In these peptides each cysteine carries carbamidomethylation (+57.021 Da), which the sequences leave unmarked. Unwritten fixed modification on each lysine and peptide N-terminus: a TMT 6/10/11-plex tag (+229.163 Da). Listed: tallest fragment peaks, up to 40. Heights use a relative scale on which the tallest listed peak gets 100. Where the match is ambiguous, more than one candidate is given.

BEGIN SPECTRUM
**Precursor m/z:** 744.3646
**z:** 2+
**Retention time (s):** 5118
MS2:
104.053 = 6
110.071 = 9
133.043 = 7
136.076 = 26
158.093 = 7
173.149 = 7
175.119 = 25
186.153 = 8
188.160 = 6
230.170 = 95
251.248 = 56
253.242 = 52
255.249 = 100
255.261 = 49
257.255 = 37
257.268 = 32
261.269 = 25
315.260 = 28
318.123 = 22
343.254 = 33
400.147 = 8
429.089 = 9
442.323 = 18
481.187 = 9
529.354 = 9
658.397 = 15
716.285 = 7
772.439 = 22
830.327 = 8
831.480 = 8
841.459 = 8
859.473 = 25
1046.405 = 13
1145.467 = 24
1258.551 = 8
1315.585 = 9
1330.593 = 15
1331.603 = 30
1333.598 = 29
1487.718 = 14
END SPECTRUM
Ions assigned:
* 104.053 = imm. M
* 133.043 = imm. C(cam)
* 136.076 = imm. Y
* 158.093 = y1-NH3
* 175.119 = y1
* 230.170 = tag ion
* 315.260 = a1
* 318.123 = y2-NH3
* 343.254 = b1
* 442.323 = b2
* 481.187 = y3-NH3
* 529.354 = b3
* 658.397 = b4
* 716.285 = y5
* 772.439 = b5
* 830.327 = y6
* 831.480 = a6
* 841.459 = b6-H2O
* 859.473 = b6
* 1046.405 = y8
* 1145.467 = y9
* 1487.718 = parent
Likeliest peptide: IVSENSMYCR
P(correct): 0.99
Modified residues: only the fixed ones
Cleavages seen: 7 of 9
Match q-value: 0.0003
Precursor neutral mass: 1486.715 Da
Residues the ladder does not order: M7-C9

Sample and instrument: Species of origin: Cyprinodon variegatus. Liver proteins extracted in urea/thiourea/CHAPS by sonication, acetone precipitated, trypsin digested, TMT10-plex labelled, pooled, high-pH reversed-phase fractionated into 8 fractions; nanoLC (EASY-nLC) ESI-MS/MS on LTQ Orbitrap Elite. Sample conditions: run type: fraction series; material: liver; sex: male; TMT mix: 5 ethinyl estradiol 100 ng/L pools and 5 solvent control (DMSO) pools; time: 7 days exposure. The protease here was trypsin. For these measurements the instrument was LTQ Orbitrap Elite.